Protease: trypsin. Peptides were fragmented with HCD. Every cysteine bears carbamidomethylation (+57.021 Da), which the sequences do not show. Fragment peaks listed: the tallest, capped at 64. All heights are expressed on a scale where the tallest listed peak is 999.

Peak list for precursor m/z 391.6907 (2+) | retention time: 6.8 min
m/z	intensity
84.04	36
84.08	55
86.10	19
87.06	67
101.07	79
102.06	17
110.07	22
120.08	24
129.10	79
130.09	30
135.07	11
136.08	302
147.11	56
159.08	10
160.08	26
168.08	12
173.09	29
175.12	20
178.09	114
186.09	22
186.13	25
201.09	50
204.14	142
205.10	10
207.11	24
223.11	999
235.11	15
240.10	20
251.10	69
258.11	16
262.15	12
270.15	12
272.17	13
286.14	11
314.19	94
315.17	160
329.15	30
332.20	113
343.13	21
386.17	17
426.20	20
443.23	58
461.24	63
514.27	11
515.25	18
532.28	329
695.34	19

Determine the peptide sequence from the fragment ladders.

The 2+ precursor ion, m/z 391.6907, has neutral mass 781.367 Da.

y ladder from the C-terminus, baseline water + proton = 19.018:
y1 147.11: +128.09 = K
y2 204.14: +57.03 = G
y3 332.20: +128.06 = Q
y4 461.24: +129.04 = E
y5 532.28: +71.04 = A
y6 695.34: +163.06 = Y
Remainder from the last y ion to MH+: 87.03 = S

The matched sequence, SYAEQGK, has a theoretical mass of 781.361 Da.

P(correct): 0.99
Ions assigned: 84.04: immonium E-H2O, 84.08: immonium K-NH3, 101.07: immonium Q, 102.06: immonium E, 129.10: y1-H2O, 130.09: y1-NH3, 136.08: immonium Y, 147.11: y1, 173.09: internal-AE-CO, 186.09: internal-QG, 186.13: y2-H2O, 201.09: internal-AE, 204.14: y2, 207.11: internal-YA-CO, 223.11: a2, 235.11: internal-YA, 240.10: internal-EQ-H2O, 251.10: b2, 258.11: internal-EQ, 314.19: y3-H2O, 315.17: y3-NH3, 329.15: internal-AEQ, 332.20: y3, 386.17: internal-AEQG, 443.23: y4-H2O, 461.24: y4, 514.27: y5-H2O, 515.25: y5-NH3, 532.28: y5, 695.34: y6